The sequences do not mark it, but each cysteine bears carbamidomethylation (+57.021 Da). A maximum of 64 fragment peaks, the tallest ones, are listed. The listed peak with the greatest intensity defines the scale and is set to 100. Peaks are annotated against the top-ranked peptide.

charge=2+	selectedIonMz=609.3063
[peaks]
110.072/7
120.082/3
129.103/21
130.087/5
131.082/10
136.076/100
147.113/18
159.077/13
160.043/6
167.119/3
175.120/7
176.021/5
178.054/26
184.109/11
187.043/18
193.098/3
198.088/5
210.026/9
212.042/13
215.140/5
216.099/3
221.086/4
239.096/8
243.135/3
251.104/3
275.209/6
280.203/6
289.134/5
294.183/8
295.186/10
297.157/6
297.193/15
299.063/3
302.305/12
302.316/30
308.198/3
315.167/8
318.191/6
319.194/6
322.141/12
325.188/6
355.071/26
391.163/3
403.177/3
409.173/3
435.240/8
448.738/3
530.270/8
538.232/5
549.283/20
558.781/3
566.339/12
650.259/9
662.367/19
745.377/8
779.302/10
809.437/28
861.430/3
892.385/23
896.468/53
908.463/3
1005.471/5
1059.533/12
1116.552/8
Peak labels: y1 (147.113); y2 (275.209); y3 (435.240); y4 (549.283); y5 (662.367); y6 (809.437); y7 (896.468); y7^2+ (448.738); y8 (1059.533); y8^2+ (530.270); y9 (1116.552); y9^2+ (558.781); b2 (159.077); b3 (322.141); b4 (409.173); y1-H2O (129.103); y1-NH3 (130.087); b4-H2O (391.163); b5-H2O (538.232); a2 (131.082); internal-YS (251.104); internal-CK (289.134); internal-NCK (403.177); imm F (120.082); imm Y (136.076)
What it could be: {"TGYSFINCKK": "99%"}
Precursor error: +5.7 ppm | Matched intensity: 51% | Observed mass: 1216.598 Da

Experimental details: Sample species: Bos taurus. Sample details: material: in vitro matured oocytes (pool of 200). Digestion was done with trypsin. MS instrument: Q Exactive.